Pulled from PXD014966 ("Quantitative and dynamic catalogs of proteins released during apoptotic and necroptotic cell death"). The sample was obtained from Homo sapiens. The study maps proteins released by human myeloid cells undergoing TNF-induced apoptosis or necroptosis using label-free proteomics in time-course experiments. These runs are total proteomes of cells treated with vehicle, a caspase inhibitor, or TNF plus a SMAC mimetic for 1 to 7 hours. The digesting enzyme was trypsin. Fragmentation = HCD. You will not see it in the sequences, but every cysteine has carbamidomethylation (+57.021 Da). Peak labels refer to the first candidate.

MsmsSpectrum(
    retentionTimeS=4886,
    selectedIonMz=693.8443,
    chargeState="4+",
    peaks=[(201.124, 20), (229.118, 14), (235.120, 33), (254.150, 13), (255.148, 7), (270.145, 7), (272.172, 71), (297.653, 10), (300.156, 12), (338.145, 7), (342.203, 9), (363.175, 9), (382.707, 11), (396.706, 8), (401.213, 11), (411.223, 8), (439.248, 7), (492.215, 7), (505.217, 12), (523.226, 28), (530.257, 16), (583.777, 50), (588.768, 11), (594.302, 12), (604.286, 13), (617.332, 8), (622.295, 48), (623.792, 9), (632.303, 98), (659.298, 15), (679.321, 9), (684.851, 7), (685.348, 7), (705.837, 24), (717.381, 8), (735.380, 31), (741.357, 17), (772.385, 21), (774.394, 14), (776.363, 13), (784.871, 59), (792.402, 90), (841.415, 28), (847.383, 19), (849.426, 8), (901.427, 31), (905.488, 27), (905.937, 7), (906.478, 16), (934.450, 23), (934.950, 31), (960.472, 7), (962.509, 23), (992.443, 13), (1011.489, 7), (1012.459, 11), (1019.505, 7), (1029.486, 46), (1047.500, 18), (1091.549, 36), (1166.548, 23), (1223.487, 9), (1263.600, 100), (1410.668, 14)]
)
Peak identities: y10 (1263.600), y10(2+) (632.303), b8 (792.402), y2 (272.172), y13(2+) (784.871), y9(2+) (583.777), b6 (622.295), y8 (1029.486), b11 (1091.549), PH internal (235.120), y7 (901.427), y16(2+) iso1 (934.950), b7 (735.380), b5 (523.226), y14(2+) (841.415), b9 (905.488), y11(2+) (705.837), b10 (962.509), y16(2+) (934.450), y9 (1166.548), y6 (772.385), LS internal (201.124), y12(2+) (741.357), y4 (530.257), y5 (659.298), b8-H2O (774.394), y11 (1410.668), y13-NH3(2+) (776.363), b12-NH3(2+) (594.302), b5-H2O (505.217), LGE internal (300.156), y3 (401.213), y8-NH3 (1012.459), PHQ internal (363.175), y10-NH3(2+) (623.792), b8(2+) (396.706), y2-NH3 (255.148), b3 (338.145), y15(2+) (905.937), y18(2+) (1019.505)
Top hit: EAHGQVLGLGELSAFPHQELEEEPR
Assignment confidence: 99%
Lower-ranked matches: nothing close
Monoisotopic mass: 2771.3515 Da | Precursor error: -1.2 ppm | Species: Homo sapiens | Neutral mass: 2771.348 Da